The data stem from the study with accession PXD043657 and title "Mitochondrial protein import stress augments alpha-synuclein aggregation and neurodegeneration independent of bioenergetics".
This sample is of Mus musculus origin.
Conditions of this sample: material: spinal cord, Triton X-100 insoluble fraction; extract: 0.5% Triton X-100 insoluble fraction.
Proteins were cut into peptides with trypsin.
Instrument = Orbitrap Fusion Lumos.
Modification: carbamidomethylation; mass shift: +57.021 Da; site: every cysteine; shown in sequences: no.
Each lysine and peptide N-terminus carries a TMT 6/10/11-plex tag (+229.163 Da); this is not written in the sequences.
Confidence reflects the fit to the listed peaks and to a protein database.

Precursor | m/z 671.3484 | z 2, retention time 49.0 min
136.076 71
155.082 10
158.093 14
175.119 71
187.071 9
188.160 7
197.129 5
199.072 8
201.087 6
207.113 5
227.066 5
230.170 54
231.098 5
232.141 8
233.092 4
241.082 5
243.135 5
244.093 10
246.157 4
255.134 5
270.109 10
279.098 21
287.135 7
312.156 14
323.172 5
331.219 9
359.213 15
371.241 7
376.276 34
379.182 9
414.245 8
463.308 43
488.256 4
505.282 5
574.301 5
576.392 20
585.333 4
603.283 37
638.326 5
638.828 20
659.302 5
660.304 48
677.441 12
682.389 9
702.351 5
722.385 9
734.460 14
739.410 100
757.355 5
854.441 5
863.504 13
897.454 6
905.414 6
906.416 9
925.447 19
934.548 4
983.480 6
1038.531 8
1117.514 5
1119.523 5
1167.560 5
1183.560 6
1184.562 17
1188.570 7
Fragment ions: 155.082 = int(GP), 158.093 = y1-NH3, 175.119 = y1, 230.170 = cleaved tag, 243.135 = int(LE), 270.109 = int(DGP), 287.135 = y2-NH3, 323.172 = int(GPPA), 331.219 = a1, 359.213 = b1, 488.256 = b2, 585.333 = y5, 603.283 = b3, 660.304 = b4, 682.389 = y6, 722.385 = y7-NH3, 739.410 = y7, 757.355 = b5, 854.441 = y8, 897.454 = a7, 925.447 = b7, 983.480 = y9, 1038.531 = b8
Candidates, best first: {"EEDGPPALER": "99%"}
Elemental formula: C54[13C]4H93N14[15N]O21 | Calculated mass: 1340.6775 Da | Explained intensity: 50% | Protein: Inverted formin-2 (Inf2, Q0GNC1) | Location: 1090-1099 | Observed mass: 1340.682 Da